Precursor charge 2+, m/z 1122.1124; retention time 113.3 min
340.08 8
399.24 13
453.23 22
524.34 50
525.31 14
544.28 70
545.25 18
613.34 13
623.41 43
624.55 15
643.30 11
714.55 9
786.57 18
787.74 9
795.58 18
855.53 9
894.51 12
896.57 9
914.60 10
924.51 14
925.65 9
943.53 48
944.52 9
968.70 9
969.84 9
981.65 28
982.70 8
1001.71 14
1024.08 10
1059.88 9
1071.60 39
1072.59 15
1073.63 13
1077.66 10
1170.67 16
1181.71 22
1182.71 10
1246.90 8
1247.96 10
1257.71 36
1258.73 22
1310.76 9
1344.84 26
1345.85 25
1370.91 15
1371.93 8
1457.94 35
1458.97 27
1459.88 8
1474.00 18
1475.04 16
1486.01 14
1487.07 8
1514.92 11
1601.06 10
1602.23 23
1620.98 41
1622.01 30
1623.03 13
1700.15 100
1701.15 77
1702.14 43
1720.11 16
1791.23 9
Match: [Acetyl]-SLPIAVYSLSVKGKDVPAVEE (almost certain)
PTMs: acetylation on the N-terminus
Monoisotopic mass: 2242.2097 Da
Error: +0.3 ppm
Share of listed intensity explained: 66%
Cleavages seen: 13 of 20
Source protein: FK506-binding protein 39 kDa (fkbp39, O74191)
Taxon: Schizosaccharomyces pombe
Neutral mass: 2242.210 Da
Assigned peaks:
340.08 → b3
453.23 → b4
524.34 → b5
525.31 → b5 isotope
544.28 → y5
545.25 → y5 isotope
623.41 → b6
624.55 → b6 isotope
643.30 → y6
786.57 → b7
787.74 → b7 isotope
855.53 → b8-18
943.53 → y9
944.52 → y9 isotope
968.70 → b9-18
1071.60 → y10
1072.59 → y10 isotope
1170.67 → y11
1257.71 → y12
1258.73 → y12 isotope
1370.91 → y13
1371.93 → y13 isotope
1457.94 → y14
1458.97 → y14 isotope
1486.01 → b14
1487.07 → b14 isotope
1601.06 → b15
1620.98 → y15
1622.01 → y15 isotope
1700.15 → b16
1701.15 → b16 isotope
1720.11 → y16
1791.23 → y17

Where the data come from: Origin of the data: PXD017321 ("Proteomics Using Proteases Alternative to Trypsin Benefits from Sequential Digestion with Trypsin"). The sample material stems from Schizosaccharomyces pombe OY26. Fragment spectra were generated by CID and measured on LTQ Orbitrap Elite. Expect fragment mass errors of up to 0.5 m/z.